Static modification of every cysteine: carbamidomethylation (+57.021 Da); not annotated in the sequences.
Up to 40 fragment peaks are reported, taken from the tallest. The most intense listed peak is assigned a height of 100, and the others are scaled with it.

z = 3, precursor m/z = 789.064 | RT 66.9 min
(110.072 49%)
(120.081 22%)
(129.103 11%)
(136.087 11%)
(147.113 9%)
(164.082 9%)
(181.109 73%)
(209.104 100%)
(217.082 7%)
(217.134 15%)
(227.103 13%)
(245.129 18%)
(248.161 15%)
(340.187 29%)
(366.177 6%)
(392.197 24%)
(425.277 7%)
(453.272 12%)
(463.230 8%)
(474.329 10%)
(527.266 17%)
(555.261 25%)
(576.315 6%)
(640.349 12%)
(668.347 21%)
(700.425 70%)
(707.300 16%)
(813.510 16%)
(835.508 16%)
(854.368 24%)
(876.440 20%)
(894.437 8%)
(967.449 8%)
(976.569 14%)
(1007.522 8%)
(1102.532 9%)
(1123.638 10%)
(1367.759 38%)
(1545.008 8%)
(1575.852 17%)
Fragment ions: 147.113 = y1+ +K | 835.508 = y7+ | 366.177 = b3+ +HLD | 463.230 = b4+ +P | 707.300 = b6+ +DE | 854.368 = b7+ +F | 967.449 = b8+ +L | 129.103 = y1-H2O+ | 110.072 = H immonium | 120.081 = F immonium
Possible sequences:
1. HLDPDEFLESEAFPVHEILK | 90%
Modifications: none
Matched intensity: 21%
Source protein: Hydrolase, NUDIX family (FUT82_12625, A0A0B7GRM3)
Protein positions: 143-162
Measured neutral mass: 2364.170 Da
Order taken from the database: H1-D3, D5-E6, E9-F13, P14-L19
Probable second peptide in the scan: HAPFFYLPELITK (2+), giving 209.104 = b2+ | 248.161 = y2+ | 474.329 = y4+ | 700.425 = y6+ | 813.510 = y7+ | 876.440 = b7+ | 976.569 = y8+ | 1102.532 = b9+ | 1123.638 = y9+ | 1367.759 = y11+

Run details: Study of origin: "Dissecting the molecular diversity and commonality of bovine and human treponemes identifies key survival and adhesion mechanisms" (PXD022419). Conditions of this sample: organism: Treponema phagedenis; material: cell pellet. Protease used: trypsin. The mass spectrometer used for acquisition was Q Exactive.